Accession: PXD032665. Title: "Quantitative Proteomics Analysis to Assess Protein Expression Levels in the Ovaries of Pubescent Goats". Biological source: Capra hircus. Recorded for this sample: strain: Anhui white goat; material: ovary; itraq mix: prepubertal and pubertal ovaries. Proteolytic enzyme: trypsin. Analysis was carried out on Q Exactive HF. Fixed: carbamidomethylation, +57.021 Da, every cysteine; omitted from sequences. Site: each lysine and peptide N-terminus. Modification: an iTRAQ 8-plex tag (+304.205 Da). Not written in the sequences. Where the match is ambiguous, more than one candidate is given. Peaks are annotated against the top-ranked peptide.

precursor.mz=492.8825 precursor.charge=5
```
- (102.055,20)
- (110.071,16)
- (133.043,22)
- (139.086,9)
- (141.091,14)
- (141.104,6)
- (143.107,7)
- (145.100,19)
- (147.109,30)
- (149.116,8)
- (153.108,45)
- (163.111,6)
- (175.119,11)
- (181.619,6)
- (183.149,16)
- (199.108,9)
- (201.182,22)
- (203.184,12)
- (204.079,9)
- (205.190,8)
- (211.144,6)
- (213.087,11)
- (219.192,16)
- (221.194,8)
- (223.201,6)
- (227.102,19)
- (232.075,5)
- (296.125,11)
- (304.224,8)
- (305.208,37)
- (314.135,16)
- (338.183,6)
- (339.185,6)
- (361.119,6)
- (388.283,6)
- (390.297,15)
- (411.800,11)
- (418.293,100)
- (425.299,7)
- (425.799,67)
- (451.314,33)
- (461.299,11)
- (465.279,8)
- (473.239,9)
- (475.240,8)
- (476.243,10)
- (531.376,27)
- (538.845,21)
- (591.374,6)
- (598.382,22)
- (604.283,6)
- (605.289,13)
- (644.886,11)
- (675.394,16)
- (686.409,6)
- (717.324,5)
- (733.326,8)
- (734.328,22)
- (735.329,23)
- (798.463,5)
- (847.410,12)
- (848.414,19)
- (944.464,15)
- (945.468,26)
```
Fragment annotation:
y1 451.31
y2 598.38
y4 798.46
b1 418.29
b2²⁺ 425.80
b4²⁺ 538.85
b6²⁺ 644.89
b7-H2O²⁺ 686.41
a1 390.30
int PDT 314.14
imm. E 102.06
imm. C(cam) 133.04
tag ion 305.21
Possible identities:
  LKPEPDTLCAEFK [99%]
Modified residues: only the fixed ones; Molecular formula: C90[13C]21H182N25[15N]3O31S; Error: -4.1 ppm; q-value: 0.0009; Precursor neutral mass: 2459.376 Da; Residues the ladder does not order: P3-E4, P5-D6, T7-C9, A10-E11